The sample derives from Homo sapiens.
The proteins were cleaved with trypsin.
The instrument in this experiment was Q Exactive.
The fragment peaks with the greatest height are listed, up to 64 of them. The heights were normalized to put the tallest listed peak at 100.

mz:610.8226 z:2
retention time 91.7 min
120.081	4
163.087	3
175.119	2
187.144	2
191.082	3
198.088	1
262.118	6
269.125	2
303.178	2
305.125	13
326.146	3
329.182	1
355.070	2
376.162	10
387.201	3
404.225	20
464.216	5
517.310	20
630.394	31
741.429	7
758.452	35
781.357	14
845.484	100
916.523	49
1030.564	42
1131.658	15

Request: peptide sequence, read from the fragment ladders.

A neutral mass of 1219.631 Da follows from the precursor at m/z 610.8226 with charge 2+.

y series, read from the C-terminus, beginning at water plus a proton (19.018):
y1 175.119: +156.101 = R
y2 303.178: +128.059 = Q
y3 404.225: +101.047 = T
y4 517.310: +113.085 = L/I
y5 630.394: +113.084 = L/I
y6 758.452: +128.058 = Q
y7 845.484: +87.032 = S
y8 916.523: +71.039 = A
y9 1030.564: +114.041 = N
From the last y ion to the whole peptide (MH+): 190.07 = F with the terminal +43.01

For the b series, read from the N-terminus and start from a proton (1.007):
b1 191.082: +190.075 = F with the terminal +43.01
b2 305.125: +114.043 = N
b3 376.162: +71.037 = A

The spectrum is assigned to (+43.01)-FNASQLITQR, calculated mass 1219.631 Da. The masses do not tell L from I, so that choice is not read from the ladders.

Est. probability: 85%
Assigned peaks:
| m/z | ion |
|---|---|
| 845.484 | y7 |
| 916.523 | y8 |
| 1030.564 | y9 |
| 758.452 | y6 |
| 630.394 | y5 |
| 517.310 | y4 |
| 404.225 | y3 |
| 305.125 | b2 |
| 376.162 | b3 |
| 741.429 | y6-NH3 |
| 120.081 | imm F |
| 163.087 | a1 |
| 191.082 | b1 |
| 387.201 | y3-NH3 |
| 175.119 | y1 |
| 303.178 | y2 |
| 329.182 | internal-SQL |